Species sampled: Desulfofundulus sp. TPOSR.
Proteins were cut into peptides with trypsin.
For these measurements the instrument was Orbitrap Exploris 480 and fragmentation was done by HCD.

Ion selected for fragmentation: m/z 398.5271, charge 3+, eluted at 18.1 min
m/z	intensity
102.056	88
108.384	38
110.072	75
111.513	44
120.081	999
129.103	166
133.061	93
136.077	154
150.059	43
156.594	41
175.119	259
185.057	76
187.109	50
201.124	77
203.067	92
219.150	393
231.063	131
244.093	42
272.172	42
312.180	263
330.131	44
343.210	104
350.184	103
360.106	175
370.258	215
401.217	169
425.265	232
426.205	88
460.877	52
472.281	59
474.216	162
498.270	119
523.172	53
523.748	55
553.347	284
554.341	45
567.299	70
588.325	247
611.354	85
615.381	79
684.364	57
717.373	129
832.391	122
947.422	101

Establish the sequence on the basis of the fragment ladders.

The precursor sits at m/z 398.5271 with charge 3+, so the neutral mass is 1192.559 Da.

With water plus a proton (19.018) as the starting point, the y ladder from the C-terminus reads:
y1 175.119: +156.101 = R
y2 312.180: +137.061 = H
y3 425.265: +113.085 = L/I
y4 588.325: +163.060 = Y
y5 717.373: +129.048 = E
y6 832.391: +115.018 = D
y7 947.422: +115.031 = D
Intact peptide (MH+) less the final y ion: 246.14 = possibly F + V

These singly charged ions give only part of the sequence: [246.14 Da]DDEYLHR. Leu and Ile weigh the same, so both are written L.

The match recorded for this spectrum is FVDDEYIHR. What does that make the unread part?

246.14 = FV (calculated 246.137)
Total: 1192.551 Da calculated, 1192.559 Da from the precursor.

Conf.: very high
Annotated peaks: 120.081 [immonium F]; 219.150 [a2]; 312.180 [y2]; 175.119 [y1]; 588.325 [y4]; 425.265 [y3]; 360.106 [internal-DDE]; 474.216 [y7^2]; 136.077 [immonium Y]; 231.063 [internal-DD]; 717.373 [y5]; 832.391 [y6]; 350.184 [y5-H2O^2]; 947.422 [y7]; 203.067 [internal-DD-CO]; 102.056 [immonium E]; 110.072 [immonium H]; 523.748 [y8^2]; 523.172 [internal-DDEY]; 330.131 [internal-VDD]; 156.594 [y2^2]